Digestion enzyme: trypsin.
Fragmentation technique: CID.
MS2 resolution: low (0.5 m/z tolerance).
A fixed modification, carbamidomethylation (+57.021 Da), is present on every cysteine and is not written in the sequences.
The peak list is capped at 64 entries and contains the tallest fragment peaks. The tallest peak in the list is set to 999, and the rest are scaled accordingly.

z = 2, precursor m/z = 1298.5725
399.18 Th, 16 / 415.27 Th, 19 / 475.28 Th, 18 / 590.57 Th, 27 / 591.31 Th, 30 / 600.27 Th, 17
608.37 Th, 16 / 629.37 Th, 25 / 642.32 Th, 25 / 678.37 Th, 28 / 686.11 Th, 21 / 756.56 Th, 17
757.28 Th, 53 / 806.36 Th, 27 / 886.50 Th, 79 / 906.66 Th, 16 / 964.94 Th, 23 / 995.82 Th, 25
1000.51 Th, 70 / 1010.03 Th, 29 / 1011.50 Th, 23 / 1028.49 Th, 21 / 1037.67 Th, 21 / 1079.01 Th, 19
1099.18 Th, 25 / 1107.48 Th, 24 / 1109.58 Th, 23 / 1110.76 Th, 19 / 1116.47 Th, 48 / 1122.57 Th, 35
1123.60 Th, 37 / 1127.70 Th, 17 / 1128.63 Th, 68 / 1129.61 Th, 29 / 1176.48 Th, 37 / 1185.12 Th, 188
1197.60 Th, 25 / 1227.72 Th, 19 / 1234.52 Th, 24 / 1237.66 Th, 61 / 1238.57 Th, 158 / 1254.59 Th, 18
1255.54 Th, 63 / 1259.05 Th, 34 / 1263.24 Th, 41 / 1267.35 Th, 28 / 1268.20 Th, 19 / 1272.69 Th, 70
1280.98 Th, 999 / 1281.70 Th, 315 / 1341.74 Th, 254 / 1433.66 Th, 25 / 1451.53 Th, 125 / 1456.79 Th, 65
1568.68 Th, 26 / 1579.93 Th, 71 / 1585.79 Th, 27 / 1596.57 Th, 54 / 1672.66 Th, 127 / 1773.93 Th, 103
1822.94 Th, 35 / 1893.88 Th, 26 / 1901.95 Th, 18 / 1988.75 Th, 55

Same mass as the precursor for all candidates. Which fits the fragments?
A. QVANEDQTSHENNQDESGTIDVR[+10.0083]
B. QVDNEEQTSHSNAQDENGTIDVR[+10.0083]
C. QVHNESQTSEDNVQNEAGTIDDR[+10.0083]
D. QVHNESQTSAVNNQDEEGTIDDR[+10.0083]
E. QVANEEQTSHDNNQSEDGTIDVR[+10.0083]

C.

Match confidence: almost certain, 99%
Peak identities: {"y3": 415.27, "b5-NH3": 591.31, "b5": 608.37, "y5": 629.37, "b6-NH3": 678.37, "y7": 757.28, "b7-NH3": 806.36, "y8": 886.50, "y9": 1000.51, "b9": 1011.50, "y20 2+": 1116.47, "b10-H2O": 1122.57, "b10-NH3": 1123.60, "y10": 1128.63, "y10 isotope": 1129.61, "y21 2+": 1185.12, "y22 2+": 1234.52, "b11-H2O": 1237.66, "b11-NH3": 1238.57, "b11": 1255.54, "y12": 1341.74, "b13-NH3": 1451.53, "y13": 1456.79, "y14": 1585.79, "b14": 1596.57, "y15": 1672.66, "y16": 1773.93, "b16-NH3": 1822.94, "b17-NH3": 1893.88, "y18": 1988.75}